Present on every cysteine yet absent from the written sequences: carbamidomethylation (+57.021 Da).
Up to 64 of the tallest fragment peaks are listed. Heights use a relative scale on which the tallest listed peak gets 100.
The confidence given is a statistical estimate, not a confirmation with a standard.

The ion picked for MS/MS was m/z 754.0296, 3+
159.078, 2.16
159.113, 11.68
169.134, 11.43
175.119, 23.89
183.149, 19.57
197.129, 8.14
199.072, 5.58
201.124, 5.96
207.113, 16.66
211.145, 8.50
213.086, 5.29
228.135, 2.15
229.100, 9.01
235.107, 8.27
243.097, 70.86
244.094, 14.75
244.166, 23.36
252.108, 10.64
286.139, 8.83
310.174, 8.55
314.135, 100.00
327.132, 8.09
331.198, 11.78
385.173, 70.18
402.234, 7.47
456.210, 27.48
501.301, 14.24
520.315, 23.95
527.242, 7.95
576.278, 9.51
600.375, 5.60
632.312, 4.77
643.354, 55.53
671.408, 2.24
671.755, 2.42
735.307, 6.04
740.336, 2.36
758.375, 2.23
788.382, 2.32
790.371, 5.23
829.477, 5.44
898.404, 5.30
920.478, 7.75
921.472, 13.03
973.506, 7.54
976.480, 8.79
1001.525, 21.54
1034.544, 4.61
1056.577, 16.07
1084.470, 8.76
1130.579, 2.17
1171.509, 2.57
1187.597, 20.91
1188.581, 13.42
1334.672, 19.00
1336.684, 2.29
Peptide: [+42.0106]-AEAAAAGDGAVFGEGDSAAVVASPK
Confidence in the match: highly likely
Calculated monoisotopic mass: 2259.0655 Da
Error: +0.6 ppm
Bonds covered: 16 of 24
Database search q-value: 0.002
Order taken from the database: A1-E2, G7-V11, G15-D16, S17-A18, P24-K25
Fragment annotation:
159.078, 2.16 = int. SA
159.113, 11.68 = unassigned
169.134, 11.43 = unassigned
175.119, 23.89 = unassigned
183.149, 19.57 = unassigned
197.129, 8.14 = unassigned
199.072, 5.58 = unassigned
201.124, 5.96 = unassigned
207.113, 16.66 = unassigned
211.145, 8.50 = unassigned
213.086, 5.29 = unassigned
228.135, 2.15 = int. GAV
229.100, 9.01 = unassigned
235.107, 8.27 = unassigned
243.097, 70.86 = b2
244.094, 14.75 = int. AGD
244.166, 23.36 = y2
252.108, 10.64 = unassigned
286.139, 8.83 = a3
310.174, 8.55 = unassigned
314.135, 100.00 = b3
327.132, 8.09 = unassigned
331.198, 11.78 = y3
385.173, 70.18 = b4
402.234, 7.47 = y4
456.210, 27.48 = b5
501.301, 14.24 = y5
520.315, 23.95 = unassigned
527.242, 7.95 = b6
576.278, 9.51 = unassigned
600.375, 5.60 = y6
632.312, 4.77 = unassigned
643.354, 55.53 = unassigned
671.408, 2.24 = y7
671.755, 2.42 = unassigned
735.307, 6.04 = unassigned
740.336, 2.36 = unassigned
758.375, 2.23 = unassigned
788.382, 2.32 = unassigned
790.371, 5.23 = unassigned
829.477, 5.44 = y9
898.404, 5.30 = unassigned
920.478, 7.75 = unassigned
921.472, 13.03 = unassigned
973.506, 7.54 = unassigned
976.480, 8.79 = unassigned
1001.525, 21.54 = y11
1034.544, 4.61 = unassigned
1056.577, 16.07 = unassigned
1084.470, 8.76 = unassigned
1130.579, 2.17 = y12
1171.509, 2.57 = unassigned
1187.597, 20.91 = y13
1188.581, 13.42 = unassigned
1334.672, 19.00 = y14
1336.684, 2.29 = unassigned

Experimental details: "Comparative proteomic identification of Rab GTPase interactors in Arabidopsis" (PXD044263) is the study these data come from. The sample originates from Arabidopsis thaliana. Recorded for this sample: strain: Col-0; material: roots; treatment: naphthyl acetic acid; dose: 5 µM; time: 3 days after treatment (17 days growth); medium: 0.3x Murashige and Skoog, 1% sucrose, liquid; extract: anti-GFP co-immunoprecipitation of crosslinked microsomes. Digest: trypsin. Data acquired on Q Exactive.